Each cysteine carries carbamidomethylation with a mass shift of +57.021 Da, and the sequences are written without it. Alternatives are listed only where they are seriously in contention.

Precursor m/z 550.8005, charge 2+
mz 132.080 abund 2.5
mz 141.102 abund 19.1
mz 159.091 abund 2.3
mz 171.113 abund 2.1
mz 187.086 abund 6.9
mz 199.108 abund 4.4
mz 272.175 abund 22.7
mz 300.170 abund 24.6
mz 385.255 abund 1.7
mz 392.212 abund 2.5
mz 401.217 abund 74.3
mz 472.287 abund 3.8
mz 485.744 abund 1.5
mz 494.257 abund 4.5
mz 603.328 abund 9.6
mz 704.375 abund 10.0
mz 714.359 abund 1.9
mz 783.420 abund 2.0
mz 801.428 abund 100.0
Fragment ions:
385.26,y3
472.29,y4
603.33,y5
704.38,y6
801.43,y7
401.22,y7++
494.26,y8++
300.17,b2
783.42,y7-H2O
392.21,y7-H2O++
485.74,y8-NH3++
272.18,a2
171.11,int(PT-CO)
199.11,int(PT)
159.09,immonium W
Best candidate: LWPTMSPLR [99%]
Mods: none | Formula: C51H81N13O12S | Precursor error: +1.5 ppm | Bond coverage: 6 of 8 | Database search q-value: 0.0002 | Source protein: Pre-mRNA-splicing factor brr2 (brr2, Q9UT24) | Residues: 1160-1168 | Precursor neutral mass: 1099.586 Da | Residues whose order the peaks leave open: P7-R9

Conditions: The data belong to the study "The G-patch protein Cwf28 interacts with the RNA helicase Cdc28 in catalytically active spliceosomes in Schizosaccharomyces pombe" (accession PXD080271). Sample source (organism): Schizosaccharomyces pombe. Protein digestion was performed with trypsin. Fragmentation was carried out by HCD, with LTQ Orbitrap Elite as the instrument.